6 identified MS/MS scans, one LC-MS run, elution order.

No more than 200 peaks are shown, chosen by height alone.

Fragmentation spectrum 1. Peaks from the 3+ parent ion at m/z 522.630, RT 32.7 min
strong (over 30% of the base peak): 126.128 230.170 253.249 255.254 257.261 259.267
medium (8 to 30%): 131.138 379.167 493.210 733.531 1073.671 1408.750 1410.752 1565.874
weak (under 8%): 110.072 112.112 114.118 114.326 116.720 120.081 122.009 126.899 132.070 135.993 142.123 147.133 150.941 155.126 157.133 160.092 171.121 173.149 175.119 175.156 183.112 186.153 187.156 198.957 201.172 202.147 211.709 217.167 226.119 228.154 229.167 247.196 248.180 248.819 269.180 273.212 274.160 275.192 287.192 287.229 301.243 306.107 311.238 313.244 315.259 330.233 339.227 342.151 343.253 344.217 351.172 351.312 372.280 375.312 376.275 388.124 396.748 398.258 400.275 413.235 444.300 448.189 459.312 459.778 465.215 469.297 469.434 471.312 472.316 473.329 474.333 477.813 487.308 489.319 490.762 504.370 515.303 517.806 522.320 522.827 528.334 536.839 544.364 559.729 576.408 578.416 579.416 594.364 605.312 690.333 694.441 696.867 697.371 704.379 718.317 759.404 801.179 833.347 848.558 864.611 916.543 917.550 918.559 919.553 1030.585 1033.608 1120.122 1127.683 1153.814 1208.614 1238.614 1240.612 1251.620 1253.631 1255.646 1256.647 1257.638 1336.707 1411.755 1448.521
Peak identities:
376.275	y1
733.531	y2
848.558	y3
1073.671	y5
594.364	y6²⁺
379.167	b1
493.210	b2
718.317	b4
833.347	b5
528.334	y5-H2O²⁺
351.172	a1
465.215	a2
1565.874	prec
230.170	intact tag
126.128	tag reporter
131.138	tag reporter
Peptide call: [+229.1629]-C[+45.9877]NPQDK[+229.1629]K[+229.1629]
Chance of being right: 90%
Next best: nothing close

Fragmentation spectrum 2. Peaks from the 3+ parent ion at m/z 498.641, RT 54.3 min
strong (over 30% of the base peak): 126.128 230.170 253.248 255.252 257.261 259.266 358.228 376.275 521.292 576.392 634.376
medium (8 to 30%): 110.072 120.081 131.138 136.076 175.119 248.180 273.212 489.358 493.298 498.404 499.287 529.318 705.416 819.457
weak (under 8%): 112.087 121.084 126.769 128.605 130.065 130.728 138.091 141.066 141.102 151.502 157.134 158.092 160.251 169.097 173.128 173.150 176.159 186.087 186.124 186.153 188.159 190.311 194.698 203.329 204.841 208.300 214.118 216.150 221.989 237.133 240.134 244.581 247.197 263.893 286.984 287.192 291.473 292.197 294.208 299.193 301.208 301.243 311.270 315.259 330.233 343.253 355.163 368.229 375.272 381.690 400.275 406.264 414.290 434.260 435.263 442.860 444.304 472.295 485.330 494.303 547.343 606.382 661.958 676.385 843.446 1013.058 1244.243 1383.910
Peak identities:
376.275	y1
489.358	y2
576.392	y3
358.228	b1
521.292	b2
634.376	b3
705.416	b4
819.457	b5
330.233	a1
493.298	a2
606.382	a3
136.076	Imm-Y
230.170	intact tag
126.128	tag reporter
131.138	tag reporter
494.303	a2 isotope
Peptide call: [TMT6plex]-QYLANVSLK[TMT6plex]
Chance of being right: 99%
Next best: nothing close

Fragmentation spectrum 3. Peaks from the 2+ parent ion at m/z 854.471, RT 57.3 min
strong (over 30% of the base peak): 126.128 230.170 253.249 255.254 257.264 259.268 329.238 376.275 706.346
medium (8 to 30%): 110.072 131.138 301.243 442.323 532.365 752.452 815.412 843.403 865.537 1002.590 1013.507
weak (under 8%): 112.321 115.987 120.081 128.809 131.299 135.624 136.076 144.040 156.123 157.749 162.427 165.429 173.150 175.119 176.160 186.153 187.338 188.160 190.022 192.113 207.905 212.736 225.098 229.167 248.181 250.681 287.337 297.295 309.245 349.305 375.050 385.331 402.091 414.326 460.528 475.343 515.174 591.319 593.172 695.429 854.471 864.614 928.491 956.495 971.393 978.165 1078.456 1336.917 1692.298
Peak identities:
376.275	y1
475.343	y2
532.365	y3
695.429	y4
752.452	y5
865.537	y6
1002.590	y7
329.238	b1
442.323	b2
591.319	b3
706.346	b4
843.403	b5
956.495	b6
1013.507	b7
301.243	a1
414.326	a2
815.412	a5
928.491	a6
854.471	prec²⁺
402.091	internal C[+45.9877]DH
515.174	internal IC[+45.9877]DH
110.072	Imm-H
136.076	Imm-Y
230.170	intact tag
126.128	tag reporter
131.138	tag reporter
Peptide call: [+229.1629]-VIC[+45.9877]DHLGYGVK[+229.1629]
Chance of being right: 90%
Next best: nothing close

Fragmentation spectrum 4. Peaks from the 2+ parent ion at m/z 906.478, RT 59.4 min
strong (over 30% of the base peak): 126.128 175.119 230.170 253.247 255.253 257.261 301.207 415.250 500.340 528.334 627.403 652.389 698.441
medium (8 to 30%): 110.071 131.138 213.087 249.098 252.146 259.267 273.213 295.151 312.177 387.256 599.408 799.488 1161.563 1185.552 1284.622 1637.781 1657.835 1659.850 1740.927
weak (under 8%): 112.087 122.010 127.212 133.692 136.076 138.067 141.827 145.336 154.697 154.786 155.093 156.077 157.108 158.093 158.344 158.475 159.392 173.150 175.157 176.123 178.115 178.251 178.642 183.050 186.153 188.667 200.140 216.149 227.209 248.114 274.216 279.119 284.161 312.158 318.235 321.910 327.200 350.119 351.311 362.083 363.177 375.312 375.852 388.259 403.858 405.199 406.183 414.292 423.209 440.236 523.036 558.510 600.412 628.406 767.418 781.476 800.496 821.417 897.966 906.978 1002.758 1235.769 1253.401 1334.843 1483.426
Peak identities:
175.119	y1
312.177	y2
440.236	y3
652.389	y5
767.418	y6
1185.552	y10
1284.622	y11
301.207	b1
415.250	b2
528.334	b3
627.403	b4
698.441	b5
799.488	b6
157.108	y1-H2O
158.093	y1-NH3
295.151	y2-NH3
423.209	y3-NH3
781.476	b6-H2O
273.213	a1
387.256	a2
500.340	a3
599.408	a4
897.966	prec-NH3²⁺
213.087	internal PD
312.158	internal PDV
327.200	internal NLV
362.083	internal C[+45.9877]PD
110.071	Imm-H
112.087	Imm-R-NH3
230.170	intact tag
126.128	tag reporter
131.138	tag reporter
176.123	y1 isotope
274.216	a1 isotope
388.259	a2 isotope
600.412	a4 isotope
628.406	b4 isotope
800.496	b6 isotope
Peptide call: [+229.1629]-ANLVATC[+45.9877]PDVLQHR
Chance of being right: 90%
Next best: nothing close

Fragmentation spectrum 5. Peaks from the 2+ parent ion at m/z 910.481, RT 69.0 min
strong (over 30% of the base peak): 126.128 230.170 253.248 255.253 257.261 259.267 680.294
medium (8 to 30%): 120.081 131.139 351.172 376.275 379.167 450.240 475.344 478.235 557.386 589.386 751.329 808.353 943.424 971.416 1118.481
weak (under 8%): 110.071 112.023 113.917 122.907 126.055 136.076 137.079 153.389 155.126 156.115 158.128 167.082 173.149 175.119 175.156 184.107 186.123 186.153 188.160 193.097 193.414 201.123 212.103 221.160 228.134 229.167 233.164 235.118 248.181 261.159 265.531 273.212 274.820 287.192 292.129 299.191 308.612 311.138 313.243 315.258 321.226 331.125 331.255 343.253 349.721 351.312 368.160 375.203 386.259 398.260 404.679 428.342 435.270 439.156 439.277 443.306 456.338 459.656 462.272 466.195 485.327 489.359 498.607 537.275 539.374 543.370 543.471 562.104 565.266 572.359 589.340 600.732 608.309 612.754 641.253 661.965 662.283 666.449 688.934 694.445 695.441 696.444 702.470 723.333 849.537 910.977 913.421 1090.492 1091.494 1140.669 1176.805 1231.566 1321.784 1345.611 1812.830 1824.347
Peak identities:
376.275	y1
475.344	y2
589.386	y3
702.470	y4
849.537	y5
1140.669	y8
379.167	b1
478.235	b2
565.266	b3
680.294	b4
751.329	b5
808.353	b6
971.416	b7
1118.481	b8
1231.566	b9
1345.611	b10
572.359	y3-NH3
662.283	b4-H2O
351.172	a1
450.240	a2
537.275	a3
723.333	a5
943.424	a7
1090.492	a8
292.129	internal AGY
331.125	internal SDAG
368.160	internal GYF
375.203	internal FIN
120.081	Imm-F
136.076	Imm-Y
230.170	intact tag
126.128	tag reporter
131.139	tag reporter
137.079	Imm-Y isotope
1091.494	a8 isotope
Peptide call: [+229.1629]-C[+45.9877]VSDAGYFINVK[+229.1629]
Chance of being right: 90%
Next best: nothing close

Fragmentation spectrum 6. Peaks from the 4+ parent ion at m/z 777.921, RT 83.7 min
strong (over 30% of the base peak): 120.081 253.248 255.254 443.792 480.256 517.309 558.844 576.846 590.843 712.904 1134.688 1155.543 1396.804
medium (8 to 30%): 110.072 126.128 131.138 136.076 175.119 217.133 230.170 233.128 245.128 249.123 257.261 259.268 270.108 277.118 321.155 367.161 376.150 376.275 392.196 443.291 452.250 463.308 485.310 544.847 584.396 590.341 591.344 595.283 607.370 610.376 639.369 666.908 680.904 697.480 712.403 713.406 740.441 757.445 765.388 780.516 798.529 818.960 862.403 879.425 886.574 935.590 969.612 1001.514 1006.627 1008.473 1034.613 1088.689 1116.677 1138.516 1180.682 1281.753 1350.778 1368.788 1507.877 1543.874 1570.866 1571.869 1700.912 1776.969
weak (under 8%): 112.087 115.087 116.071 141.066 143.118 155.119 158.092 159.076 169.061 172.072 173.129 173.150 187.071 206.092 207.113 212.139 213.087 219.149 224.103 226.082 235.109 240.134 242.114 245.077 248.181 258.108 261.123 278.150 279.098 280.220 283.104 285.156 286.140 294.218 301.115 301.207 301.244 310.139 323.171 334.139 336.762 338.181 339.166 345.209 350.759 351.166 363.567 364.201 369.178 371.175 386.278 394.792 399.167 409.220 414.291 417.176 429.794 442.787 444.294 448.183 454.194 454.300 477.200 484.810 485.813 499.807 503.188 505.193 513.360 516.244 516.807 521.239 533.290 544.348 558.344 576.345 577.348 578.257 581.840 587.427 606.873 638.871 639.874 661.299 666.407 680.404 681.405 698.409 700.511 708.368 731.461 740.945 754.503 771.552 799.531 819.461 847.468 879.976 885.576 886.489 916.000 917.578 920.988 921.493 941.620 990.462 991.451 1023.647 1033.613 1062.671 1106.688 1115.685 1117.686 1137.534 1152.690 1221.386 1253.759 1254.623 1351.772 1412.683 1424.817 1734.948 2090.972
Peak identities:
376.275	y1
463.308	y2
610.376	y3
757.445	y4
886.489	y5
1001.514	y6
301.207	b1
414.291	b2
513.360	b3
584.396	b4
697.480	b5
798.529	b6
935.590	b7
1006.627	b8
1134.688	b9
1281.753	b10
1368.788	b11
1734.948	b15
1254.623	y20-NH3²⁺
780.516	b6-H2O
917.578	b7-H2O
1116.677	b9-H2O
558.844	b9-H2O²⁺
1350.778	b11-H2O
916.000	b16-NH3²⁺
1106.688	a9
1253.759	a10
270.108	internal PDG
286.140	internal DGL
310.139	internal PPD
367.161	internal PPDG
376.150	internal PYD
505.193	internal PYDE
110.072	Imm-H
120.081	Imm-F
136.076	Imm-Y
230.170	intact tag
126.128	tag reporter
131.138	tag reporter
799.531	b6 isotope
1117.686	b9-H2O isotope
1351.772	b11-H2O isotope
Peptide call: [TMT6plex]-AIVALTHAQFSPPDGLPYDEFFSK[TMT6plex]
Chance of being right: 99%
Next best: nothing close
Further peaks fit a co-eluting peptide: [TMT6plex]-K[TMT6plex]IADM[Oxidation]FPFFEGTVFENGIDAAYR, 4+, precursor 778.91. Ions: y1 175.119, y2 338.181, y3 409.220, y4 480.256, y5 595.283, b2 700.511, y6 708.368, y7 765.388, b3 771.552, b4 886.574, y9 1008.473, b5 1033.613, y10 1155.543, b6 1180.682, y13 1412.683, b9 1571.869, b10 1700.912

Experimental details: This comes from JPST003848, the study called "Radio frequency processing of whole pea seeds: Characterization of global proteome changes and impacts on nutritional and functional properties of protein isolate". Biological source: Lathyrus oleraceus subsp. oleraceus. Experimental condition: material: seed protein isolate. Protease for the digest: trypsin. Instrument: Q Exactive.